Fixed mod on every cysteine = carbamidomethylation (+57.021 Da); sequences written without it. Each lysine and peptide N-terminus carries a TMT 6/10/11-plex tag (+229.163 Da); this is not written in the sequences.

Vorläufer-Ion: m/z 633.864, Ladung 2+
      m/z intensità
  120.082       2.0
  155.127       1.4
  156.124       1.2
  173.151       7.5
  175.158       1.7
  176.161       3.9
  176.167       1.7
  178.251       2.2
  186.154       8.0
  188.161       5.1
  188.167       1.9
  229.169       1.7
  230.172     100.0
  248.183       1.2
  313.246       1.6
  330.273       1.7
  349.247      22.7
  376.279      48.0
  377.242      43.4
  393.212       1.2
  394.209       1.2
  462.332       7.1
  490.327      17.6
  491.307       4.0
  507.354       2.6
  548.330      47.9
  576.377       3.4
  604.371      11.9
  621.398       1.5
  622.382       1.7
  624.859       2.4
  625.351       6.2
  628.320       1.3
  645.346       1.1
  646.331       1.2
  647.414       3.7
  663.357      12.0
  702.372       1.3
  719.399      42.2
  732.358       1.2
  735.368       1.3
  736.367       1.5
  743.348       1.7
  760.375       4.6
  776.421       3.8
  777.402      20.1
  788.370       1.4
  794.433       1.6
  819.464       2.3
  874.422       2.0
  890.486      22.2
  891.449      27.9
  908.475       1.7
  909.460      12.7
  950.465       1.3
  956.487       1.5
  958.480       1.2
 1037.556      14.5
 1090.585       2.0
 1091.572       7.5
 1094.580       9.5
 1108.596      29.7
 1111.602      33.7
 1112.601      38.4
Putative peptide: FLNDGDK
Chance of being right: 99%
Mods: only the fixed ones | Calculated mass: 1265.7021 Da | Explained intensity: 68% | Bond coverage: 6 of 6 | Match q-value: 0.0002 | Source protein: Translation initiation factor IF-3 (infC, B8FZK0) | Protein positions: 136-142 | Species: Desulfitobacterium hafniense | Neutral mass: 1265.713 Da
Fragment annotation:
cleaved tag 230.172
y1+ 376.279
y3+ 548.330
b1+ 377.242
b4+ 719.399
b6+ 891.449
a1+ 349.247
y6+ 890.486
y5+ 777.402
b2+ 490.327
y4+ 663.357
b3+ 604.371
a2+ 462.332
precursor-NH3++ 625.351
y5-NH3+ 760.375
y2+ 491.307
b5+ 776.421
a3+ 576.377
precursor-H2O++ 624.859
F immonium 120.082
b6-NH3+ 874.422
b4-NH3+ 702.372
y4-NH3+ 646.331
y4-H2O+ 645.346

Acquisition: The analysed material came from Desulfitobacterium hafniense DCB-2. The sample: strain: DCB-2; material: cells; extract: OFF-Gel peptide fraction; fraction: 01. Enzyme used for proteolysis: trypsin. Mass spectrometer: Orbitrap Fusion Lumos. Fragmentation method: HCD.